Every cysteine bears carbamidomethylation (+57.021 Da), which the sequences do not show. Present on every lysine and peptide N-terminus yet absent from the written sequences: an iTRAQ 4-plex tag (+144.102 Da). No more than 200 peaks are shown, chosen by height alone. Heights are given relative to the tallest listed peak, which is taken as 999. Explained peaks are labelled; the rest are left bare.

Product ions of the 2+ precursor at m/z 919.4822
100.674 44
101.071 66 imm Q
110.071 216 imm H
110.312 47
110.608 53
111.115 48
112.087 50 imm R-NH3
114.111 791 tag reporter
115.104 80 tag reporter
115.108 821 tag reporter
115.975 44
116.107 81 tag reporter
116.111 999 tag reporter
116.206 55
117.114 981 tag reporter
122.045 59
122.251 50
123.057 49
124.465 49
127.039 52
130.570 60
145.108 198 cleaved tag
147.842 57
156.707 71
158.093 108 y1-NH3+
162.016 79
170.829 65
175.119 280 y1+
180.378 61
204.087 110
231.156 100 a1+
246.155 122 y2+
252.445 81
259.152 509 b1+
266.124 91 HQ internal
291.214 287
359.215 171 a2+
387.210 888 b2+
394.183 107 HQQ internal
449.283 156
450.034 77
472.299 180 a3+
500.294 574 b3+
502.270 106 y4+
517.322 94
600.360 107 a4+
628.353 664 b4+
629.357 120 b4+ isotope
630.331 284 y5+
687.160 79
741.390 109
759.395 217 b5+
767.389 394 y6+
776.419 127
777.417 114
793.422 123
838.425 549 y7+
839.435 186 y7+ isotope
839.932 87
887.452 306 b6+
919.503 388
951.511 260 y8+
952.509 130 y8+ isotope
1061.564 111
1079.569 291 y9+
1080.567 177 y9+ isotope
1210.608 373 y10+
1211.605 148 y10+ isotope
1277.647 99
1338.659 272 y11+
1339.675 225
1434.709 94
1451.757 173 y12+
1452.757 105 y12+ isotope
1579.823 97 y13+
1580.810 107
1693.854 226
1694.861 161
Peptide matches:
1) NQLQMQIAHQQQAR (99%)
Modifications: only the fixed ones | Monoisotopic mass: 1836.9499 Da | Intensity explained: 76% | Taxon: Mus musculus | Observed mass: 1836.950 Da | Residues the ladder does not order: none

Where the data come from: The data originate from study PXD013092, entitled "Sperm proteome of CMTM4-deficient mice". Origin (species): Mus musculus. Sample conditions: material: sperm; itraq mix: Cmtm4 knockout and wild type. Protease used: trypsin. Measurements were performed with Q Exactive as the instrument.